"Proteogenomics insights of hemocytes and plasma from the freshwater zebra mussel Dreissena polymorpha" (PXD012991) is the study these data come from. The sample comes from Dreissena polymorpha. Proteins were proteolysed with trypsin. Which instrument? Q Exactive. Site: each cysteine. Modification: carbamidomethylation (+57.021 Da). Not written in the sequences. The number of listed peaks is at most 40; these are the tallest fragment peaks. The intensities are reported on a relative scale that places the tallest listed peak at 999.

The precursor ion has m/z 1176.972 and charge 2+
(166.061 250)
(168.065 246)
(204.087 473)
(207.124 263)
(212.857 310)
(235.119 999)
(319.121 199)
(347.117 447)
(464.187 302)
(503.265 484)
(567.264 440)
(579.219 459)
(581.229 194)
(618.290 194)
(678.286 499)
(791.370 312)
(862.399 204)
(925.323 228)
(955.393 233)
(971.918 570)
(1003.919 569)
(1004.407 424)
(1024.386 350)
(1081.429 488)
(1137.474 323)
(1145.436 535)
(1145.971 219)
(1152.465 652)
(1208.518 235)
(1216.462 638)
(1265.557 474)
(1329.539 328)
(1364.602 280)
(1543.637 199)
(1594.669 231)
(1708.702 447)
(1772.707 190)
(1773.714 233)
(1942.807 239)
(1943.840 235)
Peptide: WCPHNDDVIASCSEDCM[Oxidation]IK
Certainty: 0.99
Alternative assignments: none
Chemical formula: C95H145N27O35S4 | Calculated mass: 2351.9279 Da | Explained intensity: 69% | Cleavages seen: 9 of 18 | Protein match: Coronin (DPMN_178952, A0A9D4EDQ1) | Protein positions: 88-106 | Residues the ladder does not order: W1-C2, N5-D6, S11-D15, C16-K19
Identified fragments:
(166.061 250) "unknown"
(168.065 246) "unknown"
(204.087 473) "unknown"
(207.124 263) "unknown"
(212.857 310) "unknown"
(235.119 999) "unknown"
(319.121 199) "a(2)"
(347.117 447) "b(2)"
(464.187 302) "PHND internal"
(503.265 484) "y(4)-CH4SO"
(567.264 440) "y(4)"
(579.219 459) "PHNDD internal"
(581.229 194) "b(4)"
(618.290 194) "y(5)-CH4SO"
(678.286 499) "PHNDDV internal"
(791.370 312) "unknown"
(862.399 204) "unknown"
(925.323 228) "b(7)"
(955.393 233) "y(16)++"
(971.918 570) "y(17)-CH4SO++"
(1003.919 569) "y(17)++"
(1004.407 424) "unknown"
(1024.386 350) "b(8)"
(1081.429 488) "y(9)-CH4SO"
(1137.474 323) "b(9)"
(1145.436 535) "y(9)"
(1145.971 219) "unknown"
(1152.465 652) "y(10)-CH4SO"
(1208.518 235) "b(10)"
(1216.462 638) "y(10)"
(1265.557 474) "y(11)-CH4SO"
(1329.539 328) "y(11)"
(1364.602 280) "unknown"
(1543.637 199) "y(13)"
(1594.669 231) "y(14)-CH4SO"
(1708.702 447) "y(15)-CH4SO"
(1772.707 190) "y(15)"
(1773.714 233) "y(15) iso1"
(1942.807 239) "unknown"
(1943.840 235) "unknown"